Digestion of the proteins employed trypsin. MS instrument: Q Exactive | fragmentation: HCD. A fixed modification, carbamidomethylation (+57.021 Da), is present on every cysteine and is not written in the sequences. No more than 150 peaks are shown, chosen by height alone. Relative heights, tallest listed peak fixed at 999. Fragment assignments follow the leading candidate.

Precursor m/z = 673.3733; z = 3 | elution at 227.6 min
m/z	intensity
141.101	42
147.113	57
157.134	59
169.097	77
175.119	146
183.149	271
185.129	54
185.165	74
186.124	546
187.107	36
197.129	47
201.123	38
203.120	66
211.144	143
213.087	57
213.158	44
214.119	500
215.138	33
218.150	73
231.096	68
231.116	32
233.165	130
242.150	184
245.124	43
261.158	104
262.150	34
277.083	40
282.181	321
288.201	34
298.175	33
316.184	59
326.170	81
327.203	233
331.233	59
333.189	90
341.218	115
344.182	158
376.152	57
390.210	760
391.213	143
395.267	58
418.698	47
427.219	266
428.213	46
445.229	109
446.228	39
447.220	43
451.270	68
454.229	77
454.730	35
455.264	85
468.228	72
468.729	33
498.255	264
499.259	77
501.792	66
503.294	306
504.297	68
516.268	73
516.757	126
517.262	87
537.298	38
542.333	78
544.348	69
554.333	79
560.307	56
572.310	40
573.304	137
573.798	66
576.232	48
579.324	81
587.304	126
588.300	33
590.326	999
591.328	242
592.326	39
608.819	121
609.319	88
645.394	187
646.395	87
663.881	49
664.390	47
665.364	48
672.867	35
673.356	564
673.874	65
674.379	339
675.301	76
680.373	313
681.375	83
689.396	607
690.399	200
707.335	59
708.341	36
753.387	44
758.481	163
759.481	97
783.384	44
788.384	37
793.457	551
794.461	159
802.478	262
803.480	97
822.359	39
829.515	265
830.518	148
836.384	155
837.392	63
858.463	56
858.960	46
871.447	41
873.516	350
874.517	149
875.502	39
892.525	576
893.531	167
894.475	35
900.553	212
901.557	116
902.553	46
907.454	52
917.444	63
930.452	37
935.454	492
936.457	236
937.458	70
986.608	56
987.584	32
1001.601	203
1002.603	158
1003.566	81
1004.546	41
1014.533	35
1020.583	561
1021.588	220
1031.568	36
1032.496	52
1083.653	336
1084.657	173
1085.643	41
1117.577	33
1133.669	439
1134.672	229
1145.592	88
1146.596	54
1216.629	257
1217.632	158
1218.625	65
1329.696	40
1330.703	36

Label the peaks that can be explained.
* 590.326 = y(6)
* 390.210 = y(4)
* 689.396 = y(7)
* 935.454 = b(8)
* 873.516 = y(9)
* 1083.653 = y(11)
* 282.181 = int. PIA
* 503.294 = y(5)
* 802.478 = y(8)
* 1216.629 = b(11)
* 591.328 = y(6) M+1
* 936.457 = b(8) M+1
* 690.399 = y(7) M+1
* 242.150 = int. LGA
* 1084.657 = y(11) M+1
* 1217.632 = b(11) M+1
* 836.384 = b(7)
* 874.517 = y(9) M+1
* 175.119 = y(1)
* 391.213 = y(4) M+1
* 573.304 = y(6)-NH3
* 233.165 = a(2)
* 261.158 = b(2)
* 803.480 = y(8) M+1
* 333.189 = y(3)
* 1145.592 = b(10)
* 326.170 = int. EVP
* 542.333 = y(11)++
* 937.458 = b(8) M+2
* 504.297 = y(5) M+1
* 1218.625 = b(11) M+2
* 917.444 = b(8)-H2O
* 837.392 = b(7) M+1
* 395.267 = int. PIAI
* 376.152 = int. DLM(ox)
* 986.608 = y(10)
* 560.307 = b(5)
* 1146.596 = b(10) M+1
* 907.454 = a(8)
* 245.124 = y(2)-NH3
* 447.220 = b(4)
* 572.310 = y(6)-H2O
* 262.150 = y(2)

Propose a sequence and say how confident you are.
FLADLM(ox)EVPIAIVSLGASR (99%)

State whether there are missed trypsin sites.
None were missed.

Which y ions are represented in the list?
y1, y2, y3, y4, y5, y6, y7, y8, y9, y10 and y11.